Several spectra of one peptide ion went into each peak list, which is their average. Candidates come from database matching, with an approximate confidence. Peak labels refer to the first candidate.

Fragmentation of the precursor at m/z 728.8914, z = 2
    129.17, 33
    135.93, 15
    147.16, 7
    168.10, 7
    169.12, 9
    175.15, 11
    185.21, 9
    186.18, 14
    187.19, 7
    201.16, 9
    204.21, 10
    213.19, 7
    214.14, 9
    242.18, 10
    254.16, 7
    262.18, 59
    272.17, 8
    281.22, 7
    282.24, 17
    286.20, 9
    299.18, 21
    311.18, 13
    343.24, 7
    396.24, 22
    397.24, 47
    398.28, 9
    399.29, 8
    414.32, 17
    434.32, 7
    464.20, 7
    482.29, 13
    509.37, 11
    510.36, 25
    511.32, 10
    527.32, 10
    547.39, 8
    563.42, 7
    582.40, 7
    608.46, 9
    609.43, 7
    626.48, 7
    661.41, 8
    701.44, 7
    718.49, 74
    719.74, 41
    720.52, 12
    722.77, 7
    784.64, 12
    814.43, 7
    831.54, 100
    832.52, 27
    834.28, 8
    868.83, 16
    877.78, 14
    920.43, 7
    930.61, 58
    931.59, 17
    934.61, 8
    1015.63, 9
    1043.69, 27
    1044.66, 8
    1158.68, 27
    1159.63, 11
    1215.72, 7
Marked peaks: y1 +R (175.15) | y2 +S (262.18) | y4 +GD (434.32) | y5 +L (547.39) | y6 +N (661.41) | y7 +G (718.49) | y8 +I (831.54) | y9 +V (930.61) | y10 +L (1043.69) | y11 +D (1158.68) | b2 +QG (186.18) | b3 +L (299.18) | b4 +D (414.32) | b5 +L (527.32) | b6 +V (626.48) | y7-NH3 (701.44) | y8-NH3 (814.43) | b2-H2O (168.10) | b2-NH3 (169.12) | b3-H2O (281.22) | b3-NH3 (282.24) | b4-H2O (396.24) | b4-NH3 (397.24) | b5-H2O (509.37) | b5-NH3 (510.36) | b6-H2O (608.46) | precursor-H2O^2 (719.74) | b4-NH3 M+1 (398.28) | b5-NH3 M+1 (511.32) | y8 M+1 (832.52) | y9 M+1 (931.59) | y10 M+1 (1044.66) | y11 M+1 (1159.63)
Peptide matches:
#1 QGLDLVIGNLGDSR (prob. 99%)
Calculated monoisotopic mass: 1455.7682 Da; Backbone bonds with an ion: 11 of 13

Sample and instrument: The biological material was derived from Zea mays. For these spectra the fragmentation method was HCD. Fragments were measured at unit resolution, so match them within 0.5 m/z.